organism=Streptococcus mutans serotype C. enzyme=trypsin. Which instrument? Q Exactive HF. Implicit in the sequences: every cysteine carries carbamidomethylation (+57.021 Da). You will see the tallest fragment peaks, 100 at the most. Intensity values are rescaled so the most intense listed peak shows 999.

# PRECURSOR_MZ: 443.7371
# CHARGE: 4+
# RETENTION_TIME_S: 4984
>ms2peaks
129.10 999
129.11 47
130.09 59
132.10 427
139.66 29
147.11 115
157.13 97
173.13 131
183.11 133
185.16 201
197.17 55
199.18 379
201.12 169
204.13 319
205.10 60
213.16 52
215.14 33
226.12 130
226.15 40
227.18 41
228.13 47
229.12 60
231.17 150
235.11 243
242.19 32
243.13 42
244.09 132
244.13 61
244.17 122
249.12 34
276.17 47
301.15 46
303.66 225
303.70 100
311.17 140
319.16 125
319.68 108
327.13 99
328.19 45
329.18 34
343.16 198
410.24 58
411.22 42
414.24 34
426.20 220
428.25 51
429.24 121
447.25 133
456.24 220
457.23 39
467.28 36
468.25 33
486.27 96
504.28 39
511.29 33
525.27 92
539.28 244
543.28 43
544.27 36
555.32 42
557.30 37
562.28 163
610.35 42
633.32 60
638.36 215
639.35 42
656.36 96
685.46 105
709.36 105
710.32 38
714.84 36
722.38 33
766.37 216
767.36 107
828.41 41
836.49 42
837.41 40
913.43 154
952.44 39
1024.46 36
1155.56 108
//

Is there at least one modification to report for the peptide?
No, none.

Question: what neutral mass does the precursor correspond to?
The value is 1770.919 Da, the product of (m/z − 1.00728) and 4.

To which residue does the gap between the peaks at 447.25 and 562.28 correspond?
Observed difference: 115.03. Matching residue: aspartate (D). Residue mass: 115.03.

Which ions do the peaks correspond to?
y1 +K 147.11; y2 +G 204.13; y3 +D 319.16; y4 +K 447.25; y5 +D 562.28; y6 +F 709.36; y7 +G 766.37; y8 +F 913.43; y8^2+ 457.23; y10 +LE 1155.56; b2 +LI 227.18; y1-H2O 129.10; y1-NH3 130.09; y3-H2O 301.15; y4-H2O 429.24; y5-H2O 544.27; y9-H2O 1024.46; y11-H2O^2+ 633.32; a2 199.18; int(IDFK) 504.28

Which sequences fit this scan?
LIDFKLEFGFDKDGK 0.99

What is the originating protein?
Phosphoribosylaminoimidazole-succinocarboxamide synthase (purC, Q8DWL6), residues 172 to 186.

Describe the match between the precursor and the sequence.
We calculate m/z 443.7371, so the error is 0.0 ppm.

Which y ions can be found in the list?
y1, y2, y3, y4, y5, y6, y7, y8 and y10.

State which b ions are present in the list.
b2.